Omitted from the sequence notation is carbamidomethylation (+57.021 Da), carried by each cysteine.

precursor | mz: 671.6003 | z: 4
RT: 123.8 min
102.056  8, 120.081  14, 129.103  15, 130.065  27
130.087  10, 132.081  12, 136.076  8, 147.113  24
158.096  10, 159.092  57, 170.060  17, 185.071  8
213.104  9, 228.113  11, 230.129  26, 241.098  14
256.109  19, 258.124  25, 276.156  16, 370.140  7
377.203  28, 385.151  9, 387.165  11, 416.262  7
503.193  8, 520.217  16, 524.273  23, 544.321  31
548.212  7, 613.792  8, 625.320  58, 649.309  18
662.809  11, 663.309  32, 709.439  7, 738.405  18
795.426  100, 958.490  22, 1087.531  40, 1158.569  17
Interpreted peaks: y(6) = 544.321; immonium Y = 136.076; immonium E = 102.056; y(4) = 416.262
Match: ALTAEGVVSGSQPYHQSVTNIGAGALR - 35%
Observed mass: 2682.372 Da

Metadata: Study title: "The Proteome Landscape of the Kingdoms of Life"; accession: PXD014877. A survey of the proteomes of about 100 taxonomically diverse organisms from all kingdoms of life (bacteria, archaea, protists, fungi, plants, animals), measured with one standardized workflow using a microstructured chromatography column. Eukaryotic digests were split into 8 high-pH reversed-phase fractions, while prokaryotes were measured as single runs. The data are used to compare proteome composition across species and to train peptide property prediction. Automated in-StageTip (PreOmics iST) lysis, reduction and alkylation at 95 °C, trypsin/LysC digestion; eukaryotic peptides fractionated into 8 high-pH reversed-phase fractions; nanoLC on uPAC micropillar columns, label-free DDA on Q Exactive HF-X. The sample: organism: Gallus gallus; fraction: high-pH fraction 7. For digestion, trypsin was used. For these spectra the fragmentation method was HCD.